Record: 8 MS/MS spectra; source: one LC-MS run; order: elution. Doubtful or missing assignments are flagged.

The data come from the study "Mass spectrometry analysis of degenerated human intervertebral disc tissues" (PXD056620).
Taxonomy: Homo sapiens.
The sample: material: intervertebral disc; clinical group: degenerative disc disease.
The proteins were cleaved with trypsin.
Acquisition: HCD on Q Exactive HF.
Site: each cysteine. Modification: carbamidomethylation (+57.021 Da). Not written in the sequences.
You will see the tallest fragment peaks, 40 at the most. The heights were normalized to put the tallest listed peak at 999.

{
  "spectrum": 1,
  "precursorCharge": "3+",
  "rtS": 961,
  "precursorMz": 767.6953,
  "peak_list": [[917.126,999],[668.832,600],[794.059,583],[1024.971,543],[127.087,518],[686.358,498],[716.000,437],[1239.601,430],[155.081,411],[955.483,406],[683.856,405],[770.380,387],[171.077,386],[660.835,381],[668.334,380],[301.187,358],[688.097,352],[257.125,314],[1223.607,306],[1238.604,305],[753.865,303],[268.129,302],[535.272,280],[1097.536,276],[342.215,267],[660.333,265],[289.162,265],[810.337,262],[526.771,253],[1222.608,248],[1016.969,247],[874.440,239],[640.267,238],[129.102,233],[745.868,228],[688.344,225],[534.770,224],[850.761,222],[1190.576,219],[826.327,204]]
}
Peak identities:
  301.187 y3 +GPK
  955.483 y10
  534.770 y11 2+ +P(ox)
  1238.604 y13 +P(ox)G
  668.334 y14 2+ +P
  129.102 a2
  535.272 y11 2+ 13C
  668.832 y14 2+ 13C
  1239.601 y13 13C
Call: VGPP(ox)GSNGNP(ox)GPP(ox)GP(ox)P(ox)GPSGKDGPK
Confidence: 10%
Close rivals: VGP(ox)P(ox)GSNGNP(ox)GPP(ox)GPP(ox)GPSGKDGPK - 10%; VGPP(ox)GSNGNP(ox)GP(ox)P(ox)GPP(ox)GPSGKDGPK - 10%; anything else - 70%
Neutral mass: 2300.064 Da

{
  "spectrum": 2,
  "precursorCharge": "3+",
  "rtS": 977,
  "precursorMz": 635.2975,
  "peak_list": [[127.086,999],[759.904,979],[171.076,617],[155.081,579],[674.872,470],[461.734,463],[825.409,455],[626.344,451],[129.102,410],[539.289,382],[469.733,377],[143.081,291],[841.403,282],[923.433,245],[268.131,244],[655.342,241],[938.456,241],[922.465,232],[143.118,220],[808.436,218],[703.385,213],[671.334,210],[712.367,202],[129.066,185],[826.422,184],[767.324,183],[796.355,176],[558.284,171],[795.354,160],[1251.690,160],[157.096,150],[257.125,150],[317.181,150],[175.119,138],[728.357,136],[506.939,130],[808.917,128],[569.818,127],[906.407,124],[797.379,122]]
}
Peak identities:
  558.284 y6
  671.334 y7 +P(ox)
  728.357 y8 +G
  841.403 y9 +P(ox)
  938.456 y10 +P
  469.733 y10 2+
  157.096 b2 +VG
  796.355 b9
  129.102 a2
Call: VGPP(ox)GSNGNP(ox)GPP(ox)GP(ox)P(ox)GPSGK
Confidence: 20%
Close rivals: VGPP(ox)GSNGNP(ox)GP(ox)P(ox)GPP(ox)GPSGK - 10%; anything else - 70%
Neutral mass: 1902.871 Da

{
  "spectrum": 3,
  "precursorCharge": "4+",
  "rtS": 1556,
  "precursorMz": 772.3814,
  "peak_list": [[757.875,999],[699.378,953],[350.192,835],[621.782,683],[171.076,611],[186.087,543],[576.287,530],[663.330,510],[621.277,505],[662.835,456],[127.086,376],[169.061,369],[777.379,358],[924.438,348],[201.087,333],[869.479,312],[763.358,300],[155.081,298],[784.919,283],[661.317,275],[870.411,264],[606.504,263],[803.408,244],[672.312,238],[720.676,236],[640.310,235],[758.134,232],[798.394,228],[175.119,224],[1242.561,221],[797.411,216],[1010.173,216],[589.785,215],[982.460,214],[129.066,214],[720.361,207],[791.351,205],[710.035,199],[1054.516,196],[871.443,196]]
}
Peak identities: nothing assigned
Call: unidentified
Neutral mass: 3085.496 Da

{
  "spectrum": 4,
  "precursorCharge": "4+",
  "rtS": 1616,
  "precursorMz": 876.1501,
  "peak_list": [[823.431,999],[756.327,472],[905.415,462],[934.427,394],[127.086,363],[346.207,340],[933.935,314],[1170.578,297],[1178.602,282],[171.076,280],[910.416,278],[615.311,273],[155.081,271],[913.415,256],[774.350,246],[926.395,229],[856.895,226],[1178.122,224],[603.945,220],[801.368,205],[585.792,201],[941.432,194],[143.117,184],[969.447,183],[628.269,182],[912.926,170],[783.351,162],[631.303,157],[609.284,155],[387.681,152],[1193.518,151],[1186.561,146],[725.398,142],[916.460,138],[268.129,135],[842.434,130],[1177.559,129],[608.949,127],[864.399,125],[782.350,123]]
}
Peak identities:
  346.207 y4
  615.311 y7 +PGD
  801.368 y9 +GE
  1170.578 y13
  585.792 y13 2+
  756.327 b8
  926.395 b10 +P(ox)G
  1193.518 b13 +PP(ox)G
  783.351 b17 2+
  774.350 b17-H2O 2+
  268.129 P(ox)GP internal
  628.269 P(ox)GDRGE internal
Call: GAP(ox)GDRGEP(ox)GPP(ox)GPAGFAGPP(ox)GADGQP(ox)GAKGEPGDAGAK
Confidence: 30%
Close rivals: anything else - 70%
Neutral mass: 3500.571 Da

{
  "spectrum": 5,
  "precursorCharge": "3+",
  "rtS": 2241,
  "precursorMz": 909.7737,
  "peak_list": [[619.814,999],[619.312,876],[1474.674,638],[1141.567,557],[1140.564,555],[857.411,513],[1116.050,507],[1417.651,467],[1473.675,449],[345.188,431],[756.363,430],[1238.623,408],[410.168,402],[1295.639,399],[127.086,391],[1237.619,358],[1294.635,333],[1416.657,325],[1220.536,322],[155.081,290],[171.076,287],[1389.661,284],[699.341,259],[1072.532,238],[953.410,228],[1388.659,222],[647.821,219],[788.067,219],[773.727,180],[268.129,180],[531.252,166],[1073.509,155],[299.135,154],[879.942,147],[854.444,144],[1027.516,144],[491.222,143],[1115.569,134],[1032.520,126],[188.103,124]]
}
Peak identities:
  345.188 y3 +P(ox)GR
  531.252 y5 +GE
  699.341 y7 +PA
  756.363 y8 +G
  857.411 y9 +T
  1027.516 y11 +GL
  1140.564 y12 +P(ox)
  1237.619 y13 +P
  619.312 y13 2+
  1294.635 y14 +G
  647.821 y14 2+
  410.168 b5-NH3
  953.410 b11-NH3
  1220.536 b14-NH3
  1416.657 b16-NH3
  1473.675 b17-NH3
  127.086 GP-CO internal
  155.081 GP internal
  171.076 P(ox)G internal
  268.129 GPP(ox) internal
  299.135 GAP(ox)G internal
  619.814 y13 2+ 13C
  1141.567 y12 13C
  1238.623 y13 13C
  1295.639 y14 13C
  1417.651 b16-NH3 13C
  1474.674 b17-NH3 13C
Call: QGAP(ox)GASGDRGPP(ox)GPVGPP(ox)GLTGPAGEP(ox)GR
Confidence: 35%
Close rivals: anything else - 65%
Neutral mass: 2726.299 Da

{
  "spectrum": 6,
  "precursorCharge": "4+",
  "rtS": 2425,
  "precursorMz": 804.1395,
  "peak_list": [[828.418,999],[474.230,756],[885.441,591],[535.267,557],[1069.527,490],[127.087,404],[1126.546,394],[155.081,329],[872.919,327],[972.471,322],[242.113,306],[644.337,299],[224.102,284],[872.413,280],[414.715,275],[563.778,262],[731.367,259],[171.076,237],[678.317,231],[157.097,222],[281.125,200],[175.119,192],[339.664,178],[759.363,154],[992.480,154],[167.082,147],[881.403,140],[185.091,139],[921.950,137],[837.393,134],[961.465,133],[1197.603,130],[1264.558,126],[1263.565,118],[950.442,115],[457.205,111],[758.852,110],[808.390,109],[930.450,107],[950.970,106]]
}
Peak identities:
  175.119 y1 +R
  474.230 y4 +P(ox)GE
  644.337 y6 +GL
  731.367 y7 +S
  828.418 y8 +P
  414.715 y8 2+
  885.441 y9 +G
  972.471 y10 +S
  1069.527 y11 +P
  535.267 y11 2+
  1126.546 y12 +G
  563.778 y12 2+
  155.081 b2 +GP
  242.113 b3 +S
  1263.565 b14
  457.205 y4-NH3
  224.102 b3-H2O
  281.125 b4-H2O
  127.087 a2
  157.097 GV internal
  167.082 PS-H2O internal
  171.076 P(ox)G internal
  185.091 PS internal
  1264.558 b14 13C
Call: GPSGPP(ox)GPDGNKGEP(ox)GVVGAVGTAGPSGPSGLP(ox)GER
Confidence: 35%
Close rivals: anything else - 65%
Neutral mass: 3212.529 Da

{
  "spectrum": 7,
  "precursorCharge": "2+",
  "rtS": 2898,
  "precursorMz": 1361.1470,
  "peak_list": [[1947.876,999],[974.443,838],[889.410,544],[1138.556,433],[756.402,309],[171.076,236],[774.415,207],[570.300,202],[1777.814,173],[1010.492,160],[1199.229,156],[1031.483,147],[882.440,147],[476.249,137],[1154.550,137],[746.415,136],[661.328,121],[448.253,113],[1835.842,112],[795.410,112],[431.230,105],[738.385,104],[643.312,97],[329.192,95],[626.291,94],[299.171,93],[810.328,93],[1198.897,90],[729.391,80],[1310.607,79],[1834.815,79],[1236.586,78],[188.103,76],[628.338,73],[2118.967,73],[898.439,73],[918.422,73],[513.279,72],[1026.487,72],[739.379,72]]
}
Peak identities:
  329.192 y3 +GPR
  513.279 y5 +PS
  570.300 y6 +G
  738.385 y8 +PA
  795.410 y9 +G
  882.440 y10 +S
  1010.492 y12 +GA
  1138.556 y13 +Q
  1310.607 y15 +GD
  1777.814 y20
  889.410 y20 2+
  1834.815 y21 +G
  1947.876 y22 +P(ox)
  974.443 y22 2+
  476.249 b5
  661.328 b7 +QG
  774.415 b8 +L
  643.312 b7-H2O
  756.402 b8-H2O
  448.253 a5
  746.415 a8
  171.076 P(ox)G internal
  299.171 GLQ internal
Call: GFTGLQGLP(ox)GPP(ox)GP(ox)SGDQGASGPAGPSGPR
Confidence: 20%
Close rivals: GFTGLQGLP(ox)GP(ox)P(ox)GPSGDQGASGPAGPSGPR - 20%; anything else - 60%
Neutral mass: 2720.279 Da

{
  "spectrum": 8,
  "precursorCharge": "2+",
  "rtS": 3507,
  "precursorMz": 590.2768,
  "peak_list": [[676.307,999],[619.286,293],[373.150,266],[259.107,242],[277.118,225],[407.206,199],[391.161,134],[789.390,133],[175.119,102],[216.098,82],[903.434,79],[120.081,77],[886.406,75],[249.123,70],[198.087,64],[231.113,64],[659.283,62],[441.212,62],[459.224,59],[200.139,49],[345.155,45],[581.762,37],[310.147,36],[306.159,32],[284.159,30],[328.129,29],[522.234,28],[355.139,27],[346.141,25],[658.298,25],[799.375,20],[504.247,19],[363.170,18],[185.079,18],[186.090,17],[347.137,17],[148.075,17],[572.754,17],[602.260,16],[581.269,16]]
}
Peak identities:
  175.119 y1 +R
  306.159 y2 +M
  407.206 y3 +T
  522.234 y4 +D
  619.286 y5 +P
  310.147 y5 2+
  676.307 y6 +G
  789.390 y7 +I
  903.434 y8 +N
  277.118 b2 +(fo)-FT
  391.161 b3 +N
  504.247 b4 +I
  602.260 y5-NH3
  658.298 y6-H2O
  659.283 y6-NH3
  886.406 y8-NH3
  259.107 b2-H2O
  373.150 b3-H2O
  148.075 a1
  249.123 a2
  363.170 a3
  581.269 precursor-H2O 2+
  581.762 precursor-NH3 2+
  198.087 TN-H2O internal
  216.098 TN internal
  120.081 Imm-F
Call: (fo)-FTNIGPDTMR
Confidence: 85%
Close rivals: anything else - 15%
Elemental formula: C50H78N14O17S; Mass error: +0.0 ppm; Matched intensity: 87%; Protein's organism: Homo sapiens; Neutral mass: 1178.539 Da; Residues the ladder does not order: F1-T2